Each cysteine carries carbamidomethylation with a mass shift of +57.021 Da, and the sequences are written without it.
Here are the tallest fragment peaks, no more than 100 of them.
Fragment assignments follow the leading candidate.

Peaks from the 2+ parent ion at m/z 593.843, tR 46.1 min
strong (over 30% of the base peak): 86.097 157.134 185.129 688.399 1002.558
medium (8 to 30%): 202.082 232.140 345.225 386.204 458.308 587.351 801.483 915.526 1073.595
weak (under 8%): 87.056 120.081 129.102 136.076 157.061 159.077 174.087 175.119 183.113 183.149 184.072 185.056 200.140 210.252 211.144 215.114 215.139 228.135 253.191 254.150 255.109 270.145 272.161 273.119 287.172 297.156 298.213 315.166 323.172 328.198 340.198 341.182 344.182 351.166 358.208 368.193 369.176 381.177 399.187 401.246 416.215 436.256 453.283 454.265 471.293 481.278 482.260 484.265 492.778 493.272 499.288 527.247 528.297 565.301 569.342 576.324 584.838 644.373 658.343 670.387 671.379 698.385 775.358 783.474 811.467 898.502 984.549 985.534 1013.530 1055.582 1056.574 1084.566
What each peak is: 688.399: y6, 86.097: immonium L/I, 1002.558: y9, 185.129: b2, 157.134: a2, 801.483: y7, 1073.595: y10, 587.351: y5, 202.082: int. SN, 915.526: y8, 232.140: y2, 458.308: y4, 386.204: b4, 345.225: y3, 272.161: b3, 368.193: b4-18, 471.293: a5, 315.166: int. SNI, 273.119: int. ASN, 985.534: y9-17, 499.288: b5, 358.208: a4, 175.119: y1, 369.176: b4-17, 87.056: immonium N, 200.140: int. NI-28, 1056.574: y10-17, 159.077: int. AS, 584.838: p-18^2, 528.297: y10-18^2, 254.150: b3-18, 984.549: y9-18, 228.135: int. NI, 344.182: int. ITE, 482.260: b5-17, 174.087: int. SN-28, 255.109: int. ASN-18, 1055.582: y10-18, 297.156: int. SNI-18, 898.502: y8-17, 215.139: int. IT, 493.272: y9-17^2, 492.778: y9-18^2, 783.474: y7-18, 215.114: y2-17, 401.246: y7^2, 416.215: int. SNIT, 184.072: int. SN-18, 569.342: y5-18, 671.379: y6-17, 328.198: y3-17, 670.387: y6-18, 481.278: b5-18
Rank 1: IASNITELIGR
How sure: firm, 99%
Cleavages seen: 10 of 10

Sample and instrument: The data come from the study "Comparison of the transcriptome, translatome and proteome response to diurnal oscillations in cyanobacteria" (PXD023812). Sample from Synechocystis sp. PCC 6803 substr. GT-I. The sample: strain: PCC 6803 substrain GT-I; material: cells; medium: BG-11; setting: turbidostat photobioreactor, artificial day-night light regime, 7% CO2. The proteins had been digested by trypsin. Instrument: Q Exactive HF; fragmentation: HCD.